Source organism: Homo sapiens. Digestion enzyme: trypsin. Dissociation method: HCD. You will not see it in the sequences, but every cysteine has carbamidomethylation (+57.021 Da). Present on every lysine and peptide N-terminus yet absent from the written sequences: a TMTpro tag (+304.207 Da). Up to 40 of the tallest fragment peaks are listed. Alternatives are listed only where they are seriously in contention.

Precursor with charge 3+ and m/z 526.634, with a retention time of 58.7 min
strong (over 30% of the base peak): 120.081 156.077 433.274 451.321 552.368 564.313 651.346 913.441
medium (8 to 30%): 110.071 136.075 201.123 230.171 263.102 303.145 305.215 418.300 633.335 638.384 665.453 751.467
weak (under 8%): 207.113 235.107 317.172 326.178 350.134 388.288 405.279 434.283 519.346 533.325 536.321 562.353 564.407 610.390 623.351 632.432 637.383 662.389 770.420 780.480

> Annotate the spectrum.
451.32 y1 +K, 552.37 y2 +T, 665.45 y3 +L, 780.48 y4 +D, 433.27 b1 +Q, 564.31 b2 +M, 651.35 b3 +S, 913.44 b5 +FD, 633.34 b3-H2O, 405.28 a1, 536.32 a2, 623.35 a3, 207.11 SF-CO internal, 235.11 SF internal, 263.10 FD internal, 350.13 SFD internal, 120.08 F immonium, 305.22 tag ion

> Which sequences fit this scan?
QMSFDLTK
How sure: 99%
Competing matches: none